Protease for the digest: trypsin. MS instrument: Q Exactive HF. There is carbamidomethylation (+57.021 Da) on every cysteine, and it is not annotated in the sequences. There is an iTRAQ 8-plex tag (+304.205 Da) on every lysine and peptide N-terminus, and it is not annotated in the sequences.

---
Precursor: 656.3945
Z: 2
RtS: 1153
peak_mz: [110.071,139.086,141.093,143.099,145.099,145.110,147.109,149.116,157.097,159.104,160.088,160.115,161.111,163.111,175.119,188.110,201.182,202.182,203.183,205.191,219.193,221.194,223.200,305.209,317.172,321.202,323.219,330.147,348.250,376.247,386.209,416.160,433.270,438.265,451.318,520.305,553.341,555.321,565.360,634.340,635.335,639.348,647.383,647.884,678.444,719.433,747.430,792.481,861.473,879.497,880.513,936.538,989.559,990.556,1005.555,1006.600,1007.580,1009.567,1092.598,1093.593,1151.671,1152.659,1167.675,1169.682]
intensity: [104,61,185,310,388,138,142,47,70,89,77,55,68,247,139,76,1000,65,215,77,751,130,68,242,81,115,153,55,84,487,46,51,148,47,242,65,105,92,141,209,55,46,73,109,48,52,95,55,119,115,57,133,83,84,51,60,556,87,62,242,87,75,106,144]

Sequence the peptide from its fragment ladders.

With a charge of 2+, the precursor at m/z 656.3945 amounts to 1310.774 Da as a neutral molecule.

The y ladder begins at 19.018 (water plus a proton) and is read from the C-terminus:
y1 451.318: +432.300 = K(+304.21)
y2 565.360: +114.042 = N
y3 678.444: +113.084 = L/I
y4 792.481: +114.037 = N
y6 936.538: +144.057 = a gap that could be G + S
Last y ion to MH+: 375.24 = A with the terminal +304.21

b series, N-terminal residue first, counted from a proton (1.007):
b1 376.247: +375.240 = A with the terminal +304.21
b2 433.270: +57.023 = G
b3 520.305: +87.035 = S
b4 634.340: +114.035 = N
b5 747.430: +113.090 = L/I
b6 861.473: +114.043 = N
From: last b ion; to: whole peptide (MH+ - H2O); difference: 432.30 = K(+304.21)

Peptide matched to the spectrum: AGSNINK, computed mass 1310.777 Da. The mass differences alone cannot distinguish L from I.

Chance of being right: 99%
Fragment annotation: a1 at 348.250; b1 at 376.247; b2 at 433.270; y1 at 451.318; b3 at 520.305; y2 at 565.360; b4 at 634.340; precursor-H2O(2+) at 647.383; precursor-NH3(2+) at 647.884; y3 at 678.444; a5 at 719.433; b5 at 747.430; y4 at 792.481; b6 at 861.473; y6 at 936.538